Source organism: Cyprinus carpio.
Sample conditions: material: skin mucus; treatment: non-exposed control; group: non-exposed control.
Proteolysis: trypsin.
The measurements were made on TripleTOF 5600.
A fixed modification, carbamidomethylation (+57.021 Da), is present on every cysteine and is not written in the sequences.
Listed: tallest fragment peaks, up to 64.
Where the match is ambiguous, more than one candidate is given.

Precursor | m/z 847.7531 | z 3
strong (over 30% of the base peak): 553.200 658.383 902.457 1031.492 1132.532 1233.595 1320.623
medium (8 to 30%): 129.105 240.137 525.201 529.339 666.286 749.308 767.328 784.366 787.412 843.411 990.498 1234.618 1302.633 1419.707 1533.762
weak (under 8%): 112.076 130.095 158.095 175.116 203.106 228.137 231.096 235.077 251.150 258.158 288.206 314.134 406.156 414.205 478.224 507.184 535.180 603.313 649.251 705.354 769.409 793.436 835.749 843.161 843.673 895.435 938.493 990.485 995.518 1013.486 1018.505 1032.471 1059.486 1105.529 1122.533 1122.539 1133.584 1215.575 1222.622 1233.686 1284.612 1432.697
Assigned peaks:
y1 +R: 175.116
y2 +L: 288.206
y4 +QI: 529.339
y5 +E: 658.383
y7 +DE: 902.457
y8 +E: 1031.492
y9 +T: 1132.532
y10 +T: 1233.595
y11 +S: 1320.623
y12 +V: 1419.707
y13 +N: 1533.762
y16^2 +TKL: 938.493
b5: 553.200
b6 +I: 666.286
b7 +T: 767.328
b8 +K: 895.435
b10 +LN: 1122.539
b13^2 +VST: 705.354
y1-17: 158.095
y6-18: 769.409
y8-18: 1013.486
y10-18: 1215.575
y11-18: 1302.633
b5-18: 535.180
b6-17: 649.251
b7-18: 749.308
b9-18: 990.498
b10-17: 1105.529
a5: 525.201
internal TE: 231.096
internal HI: 251.150
Leading candidate: [Acetyl]-SNGDHITKLNVSTTEDEEQILR
Conf.: 99%
PTMs: acetylation on the N-terminus
Molecular formula: C105H173N31O42
Calculated mass: 2540.2354 Da
Share of listed intensity explained: 71%
Backbone bonds with an ion: 15 of 21
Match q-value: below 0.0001
Protein match: Uncharacterized protein LOC109053368 (LOC109053368, A0A9Q9V020)
Position in protein: 2-23
Organism: Cyprinus carpio
Residues the ladder does not order: S1-H5, D16-E17, Q19-I20